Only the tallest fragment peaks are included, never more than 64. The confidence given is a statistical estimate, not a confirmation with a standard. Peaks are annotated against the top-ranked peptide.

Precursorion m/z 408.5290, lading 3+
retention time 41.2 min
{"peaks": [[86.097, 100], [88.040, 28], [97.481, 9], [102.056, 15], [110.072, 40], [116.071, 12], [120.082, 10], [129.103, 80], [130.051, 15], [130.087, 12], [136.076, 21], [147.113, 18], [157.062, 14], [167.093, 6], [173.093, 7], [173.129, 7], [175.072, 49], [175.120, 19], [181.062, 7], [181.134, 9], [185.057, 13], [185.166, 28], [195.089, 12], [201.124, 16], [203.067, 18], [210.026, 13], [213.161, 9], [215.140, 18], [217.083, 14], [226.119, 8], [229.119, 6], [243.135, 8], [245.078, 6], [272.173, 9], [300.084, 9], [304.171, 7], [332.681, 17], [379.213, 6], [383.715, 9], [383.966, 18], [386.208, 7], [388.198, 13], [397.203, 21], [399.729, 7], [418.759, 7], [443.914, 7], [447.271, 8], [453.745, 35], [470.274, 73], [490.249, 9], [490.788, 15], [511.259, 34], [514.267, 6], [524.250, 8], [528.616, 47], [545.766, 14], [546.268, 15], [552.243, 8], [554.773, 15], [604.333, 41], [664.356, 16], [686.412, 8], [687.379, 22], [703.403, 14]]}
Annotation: 175.120 y1 | 272.173 y2 | 470.274 y4 | 304.171 y5++ | 664.356 y6 | 332.681 y6++ | 397.203 y7++ | 453.745 y8++ | 511.259 y9++ | 554.773 y10++ | 203.067 b2 | 388.198 y7-H2O++ | 545.766 y10-H2O++ | 185.057 b2-H2O | 300.084 b3-H2O | 88.040 a1 | 175.072 a2 | 167.093 int GH-CO | 195.089 int GH | 201.124 int DL-CO | 215.140 int LE-CO | 229.119 int DL | 243.135 int LE | 86.097 immonium L/I | 102.056 immonium E | 110.072 immonium H | 546.268 y10-H2O++ M+1
Proposed peptide: DSDLEGHPTPR - firm
Mods: none | Formula: C50H78N16O20 | Mass error: +6.0 ppm | Explained intensity: 53% | Bond coverage: 9 of 10 | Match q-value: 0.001 | Neutral mass: 1222.565 Da

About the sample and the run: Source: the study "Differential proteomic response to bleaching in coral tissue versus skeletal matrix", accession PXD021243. Sample conditions: organism: Montipora capitata; material: skeletal matrix; treatment: non-bleached. The digestion used trypsin. Spectra were recorded on Q Exactive using HCD fragmentation.